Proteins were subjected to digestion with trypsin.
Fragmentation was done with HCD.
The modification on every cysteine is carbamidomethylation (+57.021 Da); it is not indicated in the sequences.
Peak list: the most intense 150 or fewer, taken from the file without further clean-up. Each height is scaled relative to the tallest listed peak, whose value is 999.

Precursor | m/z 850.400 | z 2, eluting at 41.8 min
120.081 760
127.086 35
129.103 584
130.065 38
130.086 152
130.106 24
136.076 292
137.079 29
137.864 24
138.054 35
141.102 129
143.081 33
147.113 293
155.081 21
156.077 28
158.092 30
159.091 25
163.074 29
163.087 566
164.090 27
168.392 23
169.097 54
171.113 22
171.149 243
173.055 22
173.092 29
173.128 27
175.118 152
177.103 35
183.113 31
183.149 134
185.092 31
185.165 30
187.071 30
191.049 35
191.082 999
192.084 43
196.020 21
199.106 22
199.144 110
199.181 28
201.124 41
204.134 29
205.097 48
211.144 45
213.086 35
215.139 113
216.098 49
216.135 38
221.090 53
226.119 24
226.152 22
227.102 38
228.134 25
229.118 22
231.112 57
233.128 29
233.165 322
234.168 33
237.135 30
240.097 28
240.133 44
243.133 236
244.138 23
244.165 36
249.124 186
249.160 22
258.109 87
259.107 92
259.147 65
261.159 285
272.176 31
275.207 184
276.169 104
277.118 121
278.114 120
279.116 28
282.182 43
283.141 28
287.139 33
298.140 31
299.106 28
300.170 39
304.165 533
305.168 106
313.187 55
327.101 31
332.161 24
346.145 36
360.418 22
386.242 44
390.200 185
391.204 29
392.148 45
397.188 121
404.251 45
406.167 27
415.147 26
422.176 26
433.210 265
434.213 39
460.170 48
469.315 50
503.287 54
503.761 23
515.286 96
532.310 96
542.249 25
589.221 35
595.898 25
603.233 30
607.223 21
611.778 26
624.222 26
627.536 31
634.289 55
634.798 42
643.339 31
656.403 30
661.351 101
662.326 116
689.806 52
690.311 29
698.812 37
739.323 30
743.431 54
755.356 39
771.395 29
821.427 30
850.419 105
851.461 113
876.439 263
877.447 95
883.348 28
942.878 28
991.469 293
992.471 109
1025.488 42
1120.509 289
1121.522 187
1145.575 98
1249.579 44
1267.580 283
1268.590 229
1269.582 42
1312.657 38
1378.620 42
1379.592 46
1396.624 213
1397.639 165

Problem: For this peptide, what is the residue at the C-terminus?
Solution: Lysine (K)

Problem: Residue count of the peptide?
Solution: The peptide is 13 residues long.

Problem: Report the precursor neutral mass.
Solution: That works out to 1698.785 Da: (m/z − 1.00728) × 2.

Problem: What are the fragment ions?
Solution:
147.113,y1+ +K
275.207,y2+ +K
404.251,y3+ +E
532.310,y4+ +Q
661.351,y5+ +E
876.439,y7+ +SQ
991.469,y8+ +D
1120.509,y9+ +E
1267.580,y10+ +F
634.289,y10++
1396.624,y11+ +E
698.812,y11++
755.356,y12++ +I
191.082,b1+ +[+43.0058]-F
304.165,b2+ +I
433.210,b3+ +E
129.103,y1-H2O+
130.086,y1-NH3+
386.242,y3-H2O+
515.286,y4-NH3+
643.339,y5-H2O+
771.395,y6-H2O+
1249.579,y10-H2O+
1378.620,y11-H2O+
1379.592,y11-NH3+
689.806,y11-H2O++
163.087,a1+
276.169,a2+
215.139,int IE-CO
216.098,int SQ
240.097,int QE-H2O
243.133,int IE
249.124,int EF-CO
258.109,int QE
259.107,int EF-H2O
277.118,int EF
390.200,int IEF
392.148,int FED
460.170,int EDSQ
120.081,imm(F)
130.106,y1-H2O+ isotope
164.090,a1+ isotope
192.084,b1+ isotope
244.138,int IE isotope
305.168,b2+ isotope
391.204,int IEF isotope
434.213,b3+ isotope
690.311,y11-H2O++ isotope
877.447,y7+ isotope
992.471,y8+ isotope
1268.590,y10+ isotope
1397.639,y11+ isotope

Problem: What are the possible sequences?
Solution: [+43.0058]-FIEFEDSQEQEKK
Confidence in the match: 0.90